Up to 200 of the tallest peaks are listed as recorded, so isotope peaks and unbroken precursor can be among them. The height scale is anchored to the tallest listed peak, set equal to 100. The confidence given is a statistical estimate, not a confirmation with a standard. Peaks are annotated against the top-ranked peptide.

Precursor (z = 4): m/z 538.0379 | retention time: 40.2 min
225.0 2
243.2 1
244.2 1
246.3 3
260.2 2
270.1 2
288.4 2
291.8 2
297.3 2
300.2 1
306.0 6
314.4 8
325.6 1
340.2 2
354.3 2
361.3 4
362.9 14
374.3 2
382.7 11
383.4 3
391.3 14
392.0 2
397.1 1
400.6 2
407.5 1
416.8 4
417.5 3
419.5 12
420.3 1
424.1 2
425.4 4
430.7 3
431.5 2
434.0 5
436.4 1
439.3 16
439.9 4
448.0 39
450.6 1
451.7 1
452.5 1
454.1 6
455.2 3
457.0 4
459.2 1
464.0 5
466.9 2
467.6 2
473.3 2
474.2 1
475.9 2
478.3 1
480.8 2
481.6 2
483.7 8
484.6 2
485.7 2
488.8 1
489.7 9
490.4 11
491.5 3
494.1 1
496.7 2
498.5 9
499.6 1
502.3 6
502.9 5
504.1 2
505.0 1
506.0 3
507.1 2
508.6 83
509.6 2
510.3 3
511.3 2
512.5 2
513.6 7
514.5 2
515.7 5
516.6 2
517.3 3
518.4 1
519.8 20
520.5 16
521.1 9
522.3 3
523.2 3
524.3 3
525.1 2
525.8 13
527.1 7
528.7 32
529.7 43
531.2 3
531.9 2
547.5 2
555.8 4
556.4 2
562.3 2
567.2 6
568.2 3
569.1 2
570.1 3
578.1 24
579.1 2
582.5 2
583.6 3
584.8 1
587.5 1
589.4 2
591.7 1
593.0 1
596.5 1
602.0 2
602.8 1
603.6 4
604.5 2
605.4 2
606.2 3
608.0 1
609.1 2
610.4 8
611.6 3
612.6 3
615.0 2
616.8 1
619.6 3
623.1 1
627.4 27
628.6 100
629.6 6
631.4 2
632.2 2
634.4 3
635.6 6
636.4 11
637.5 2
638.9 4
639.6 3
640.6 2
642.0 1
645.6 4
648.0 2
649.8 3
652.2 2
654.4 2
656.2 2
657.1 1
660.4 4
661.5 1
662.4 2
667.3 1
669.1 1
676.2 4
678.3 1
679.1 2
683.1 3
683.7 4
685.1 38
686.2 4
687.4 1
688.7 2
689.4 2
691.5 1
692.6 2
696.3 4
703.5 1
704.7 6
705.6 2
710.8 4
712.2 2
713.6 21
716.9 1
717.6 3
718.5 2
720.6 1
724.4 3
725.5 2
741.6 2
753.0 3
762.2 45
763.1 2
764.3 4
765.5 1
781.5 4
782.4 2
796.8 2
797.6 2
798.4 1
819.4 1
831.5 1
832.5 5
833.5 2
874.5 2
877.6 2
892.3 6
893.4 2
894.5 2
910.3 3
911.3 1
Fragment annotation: 520.5 y9^2+; 578.1 y10^2+ +D; 628.6 y11^2+ +T; 419.5 y11^3+; 685.1 y12^2+ +I; 508.6 y14^3+ +PG; 781.5 b7; 391.3 b7^2+; 448.0 b8^2+ +I; 498.5 b9^2+ +T; 362.9 b6^2+ or y6^2+; 489.7 b9-NH3^2+ or b9-H2O^2+; 610.4 y5-NH3 or b5-NH3; 627.4 y5 or b5; 713.6 y13^2+ or b13^2+; 762.2 y14^2+ or b14^2+; 782.4 b7 isotope
Rank 1: LRDQNPGITDLSDPNRPLK (near certain)
Modifications: none; Formula: C91H153N29O31; Theoretical neutral mass: 2148.1287 Da; Precursor error: -2.9 ppm; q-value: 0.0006; Observed mass: 2148.122 Da; Stretches of unproven order: L1-N5, P6-G7, L11-K19

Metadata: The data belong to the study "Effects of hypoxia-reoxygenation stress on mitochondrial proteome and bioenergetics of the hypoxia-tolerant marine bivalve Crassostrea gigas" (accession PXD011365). The sample originates from Magallana gigas. Sample details: material: gill mitochondria. Proteolytic enzyme: trypsin. Note that fragmentation was by CID. Expect fragment mass errors of up to 0.5 m/z.